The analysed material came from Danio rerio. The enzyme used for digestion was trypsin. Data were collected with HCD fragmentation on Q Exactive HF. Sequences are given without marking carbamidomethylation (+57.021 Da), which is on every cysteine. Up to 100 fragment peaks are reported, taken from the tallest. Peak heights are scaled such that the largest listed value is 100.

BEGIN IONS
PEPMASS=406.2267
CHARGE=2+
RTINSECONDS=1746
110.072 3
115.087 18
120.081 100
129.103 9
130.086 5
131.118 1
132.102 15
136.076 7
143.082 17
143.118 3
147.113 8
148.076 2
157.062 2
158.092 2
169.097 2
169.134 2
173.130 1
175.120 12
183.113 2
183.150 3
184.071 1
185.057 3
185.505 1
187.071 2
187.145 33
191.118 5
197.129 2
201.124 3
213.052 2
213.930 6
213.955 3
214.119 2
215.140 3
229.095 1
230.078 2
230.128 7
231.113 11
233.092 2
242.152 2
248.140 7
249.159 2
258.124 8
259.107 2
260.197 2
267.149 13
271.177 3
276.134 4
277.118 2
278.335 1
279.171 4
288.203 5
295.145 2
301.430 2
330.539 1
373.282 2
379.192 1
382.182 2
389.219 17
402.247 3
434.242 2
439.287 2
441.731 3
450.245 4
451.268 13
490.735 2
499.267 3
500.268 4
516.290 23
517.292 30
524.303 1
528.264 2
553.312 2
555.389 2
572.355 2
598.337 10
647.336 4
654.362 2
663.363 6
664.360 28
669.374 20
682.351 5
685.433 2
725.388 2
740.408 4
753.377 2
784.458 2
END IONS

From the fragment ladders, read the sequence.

The precursor ion at m/z 406.2267 carries charge 2+, so its neutral mass is 810.439 Da.

y-ion ladder, read starting at the C-terminus, from H2O plus a proton (19.018):
y1 175.120: +156.102 = R
y2 288.203: +113.083 = L/I
y3 451.268: +163.065 = Y
y4 598.337: +147.069 = F
y5 669.374: +71.037 = A
y6 740.408: +71.034 = A
Final y -> MH+: 71.04 = A

b fragments, read from the N-terminus, starting with one proton (1.007):
b2 143.082: +142.075 = a mass that would fit A + A
b3 214.119: +71.037 = A

The peptide in the match is AAAFYIR, at 810.439 Da by calculation. Telling L from I takes more than these masses.

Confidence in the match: 99%
Explained peaks: a2 115.09 | Imm-F 120.08 | Imm-Y 136.08 | b2 143.08 | y1-NH3 158.09 | y1 175.12 | b3 214.12 | y2-NH3 271.18 | y2 288.20 | y3-NH3 434.24 | y3 451.27 | y4 598.34 | y5 669.37 | y6 740.41